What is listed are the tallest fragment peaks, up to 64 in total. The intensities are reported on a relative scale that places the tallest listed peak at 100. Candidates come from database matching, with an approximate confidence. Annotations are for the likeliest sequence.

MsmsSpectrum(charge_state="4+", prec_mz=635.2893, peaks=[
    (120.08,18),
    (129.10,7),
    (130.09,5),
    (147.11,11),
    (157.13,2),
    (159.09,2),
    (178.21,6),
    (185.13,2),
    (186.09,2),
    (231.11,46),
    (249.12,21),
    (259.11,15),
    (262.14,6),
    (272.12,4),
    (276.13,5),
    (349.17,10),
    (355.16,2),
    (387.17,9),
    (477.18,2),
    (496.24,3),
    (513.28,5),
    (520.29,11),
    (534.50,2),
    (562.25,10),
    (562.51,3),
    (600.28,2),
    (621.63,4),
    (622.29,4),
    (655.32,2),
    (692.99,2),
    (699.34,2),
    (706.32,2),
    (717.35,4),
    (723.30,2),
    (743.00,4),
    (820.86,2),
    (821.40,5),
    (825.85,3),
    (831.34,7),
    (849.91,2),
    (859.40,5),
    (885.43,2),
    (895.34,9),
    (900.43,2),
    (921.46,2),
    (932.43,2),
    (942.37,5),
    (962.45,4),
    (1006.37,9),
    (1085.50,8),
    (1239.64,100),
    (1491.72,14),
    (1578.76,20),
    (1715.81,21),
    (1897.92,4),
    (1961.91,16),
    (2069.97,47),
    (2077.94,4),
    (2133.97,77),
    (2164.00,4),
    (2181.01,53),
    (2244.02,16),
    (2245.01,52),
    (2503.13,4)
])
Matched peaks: 1239.64 y10 | 2133.97 y18 | 2245.01 y19-NH3 | 2069.97 y18-CH4SO | 249.12 a2 | 1715.81 y14 | 1578.76 y13 | 120.08 immonium F | 1961.91 y16 | 2244.02 y19-H2O | 259.11 b2-H2O | 1491.72 y12 | 147.11 y1 | 349.17 y3 | 387.17 b3-H2O | 129.10 y1-H2O | 262.14 y2 | 130.09 y1-NH3 | 821.40 y7 | 276.13 internal-FQ | 942.37 b8-H2O | 621.63 y15+++ | 272.12 internal-GDV | 1897.92 y16-CH4SO | 496.24 y4 | 849.91 y14-NH3++ | 692.99 y17+++
Peptide matches:
1) EFQGDVM[Oxidation]HSHDYRVPEVFSDK | 0.99
PTMs: oxidation on M7
Monoisotopic mass: 2537.1281 Da
Mass error: -0.0 ppm
Matched intensity: 68%
Source protein: Flavin-containing monooxygenase (LOC113494838, A0A7E5VLR0)
Residues whose order the peaks leave open: E1-Q3, H10-D11, Y12-V14, P15-V17

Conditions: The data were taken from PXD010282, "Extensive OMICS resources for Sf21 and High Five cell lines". The study's record names Spodoptera frugiperda and Trichoplusia ni. Recorded for this sample: strain: High Five; material: cells; extract: tryptic peptides, high pH reversed-phase prefractionated; method: MaxQuant Andromeda peak list, HCD FTMS. Protease: trypsin. Peaks come from MaxQuant's processed lists, in which most multiply charged fragments are given as 1+.